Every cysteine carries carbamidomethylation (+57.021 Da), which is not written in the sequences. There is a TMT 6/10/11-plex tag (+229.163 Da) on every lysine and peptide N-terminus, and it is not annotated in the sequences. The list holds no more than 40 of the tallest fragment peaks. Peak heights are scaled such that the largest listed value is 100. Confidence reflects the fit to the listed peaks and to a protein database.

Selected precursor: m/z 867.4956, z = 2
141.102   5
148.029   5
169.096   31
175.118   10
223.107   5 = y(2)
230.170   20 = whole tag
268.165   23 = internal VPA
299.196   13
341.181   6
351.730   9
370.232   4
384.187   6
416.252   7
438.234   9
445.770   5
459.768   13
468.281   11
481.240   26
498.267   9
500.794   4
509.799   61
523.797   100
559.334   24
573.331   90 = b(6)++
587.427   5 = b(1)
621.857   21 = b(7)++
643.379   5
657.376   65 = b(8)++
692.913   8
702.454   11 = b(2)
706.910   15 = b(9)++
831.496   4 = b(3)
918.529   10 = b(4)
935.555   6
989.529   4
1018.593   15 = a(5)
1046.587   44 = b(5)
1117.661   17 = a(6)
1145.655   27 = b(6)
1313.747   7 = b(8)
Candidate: KDESQVPAVVGF
Est. probability: 99%
Mods: only the fixed ones | Explained intensity: 50% | Bond coverage: 10 of 11 | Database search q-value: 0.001 | Protein match: Nidogen-1 (Nid1, P10493) | Position in protein: 210-221 | Organism: Mus musculus | Observed mass: 1732.977 Da

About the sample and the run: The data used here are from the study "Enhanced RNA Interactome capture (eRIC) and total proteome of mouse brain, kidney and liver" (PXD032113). Species of origin: Mus musculus. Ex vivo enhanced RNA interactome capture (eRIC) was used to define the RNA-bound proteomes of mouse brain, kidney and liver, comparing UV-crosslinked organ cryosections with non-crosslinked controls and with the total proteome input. Organ cryosections UV-crosslinked (254 nm) or not, lysed, poly(A) RNPs captured on LNA2.T beads and RNase-eluted; SP3 digestion, TMT10plex labelling, high-pH fractionation; nano-LC C18 on Orbitrap Fusion Lumos, positive DDA. Sample details: strain: C57BL/6J; genotype: wild type. Digestion enzyme: trypsin. Mass spectrometer: Orbitrap Fusion Lumos.